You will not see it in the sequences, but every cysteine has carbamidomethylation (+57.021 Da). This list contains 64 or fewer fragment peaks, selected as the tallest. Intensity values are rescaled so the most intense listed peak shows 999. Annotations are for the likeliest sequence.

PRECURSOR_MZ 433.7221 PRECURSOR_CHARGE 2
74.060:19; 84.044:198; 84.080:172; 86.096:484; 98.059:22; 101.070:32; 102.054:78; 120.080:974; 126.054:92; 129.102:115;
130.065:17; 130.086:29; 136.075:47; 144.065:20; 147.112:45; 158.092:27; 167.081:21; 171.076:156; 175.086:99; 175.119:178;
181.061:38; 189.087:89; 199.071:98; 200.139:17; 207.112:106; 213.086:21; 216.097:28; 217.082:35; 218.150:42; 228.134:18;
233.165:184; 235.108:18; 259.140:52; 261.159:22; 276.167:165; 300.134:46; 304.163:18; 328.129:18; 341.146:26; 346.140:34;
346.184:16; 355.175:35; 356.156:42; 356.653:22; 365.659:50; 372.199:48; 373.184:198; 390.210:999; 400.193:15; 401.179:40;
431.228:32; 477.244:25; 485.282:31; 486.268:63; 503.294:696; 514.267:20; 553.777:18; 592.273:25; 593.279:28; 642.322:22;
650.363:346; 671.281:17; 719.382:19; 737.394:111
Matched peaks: [(175.119, "y1 +R"), (276.167, "y2 +T"), (390.210, "y3 +N"), (503.294, "y4 +I"), (650.363, "y5 +F"), (737.394, "y6 +S"), (217.082, "b2 +ES"), (158.092, "y1-NH3"), (259.140, "y2-NH3"), (372.199, "y3-H2O"), (373.184, "y3-NH3"), (485.282, "y4-H2O"), (486.268, "y4-NH3"), (719.382, "y6-H2O"), (199.071, "b2-H2O"), (346.140, "b3-H2O"), (102.054, "a1"), (189.087, "a2"), (200.139, "int IN-CO"), (207.112, "int SF-CO"), (216.097, "int NT"), (228.134, "int IN"), (233.165, "int FI-CO"), (235.108, "int SF"), (261.159, "int FI"), (74.060, "immonium T"), (84.044, "immonium E-H2O"), (86.096, "immonium L/I"), (120.080, "immonium F")]
Ranked matches: {"ESFINTR": "near certain"}
Mods: none
Theoretical neutral mass: 865.4294 Da
Precursor mass error: +0.3 ppm
Intensity explained: 78%
Cleavages seen: 6 of 6
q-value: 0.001
Protein: Glutathione S-transferase dhar3 (KIW84_053562, A0A9D4WTA4)
Position in protein: 242-248
Species: Pisum sativum
Precursor neutral mass: 865.430 Da
Order not shown by the fragments: none

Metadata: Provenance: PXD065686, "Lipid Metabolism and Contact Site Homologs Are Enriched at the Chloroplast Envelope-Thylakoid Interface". The sample material stems from Lathyrus oleraceus. The study asks how lipids move from the chloroplast envelope to the thylakoid membrane, testing for direct membrane contacts. Pea chloroplast membranes were split into inner envelope and thylakoid fractions and then separated on continuous sucrose gradients. Serial gradient fractions were profiled by proteomics to find proteins enriched in an intermediate-density membrane population. The sample: material: chloroplast membrane fraction; extract: sucrose gradient membrane fraction, in-gel tryptic digest. The digestion used trypsin. Instrument of acquisition: Orbitrap Eclipse.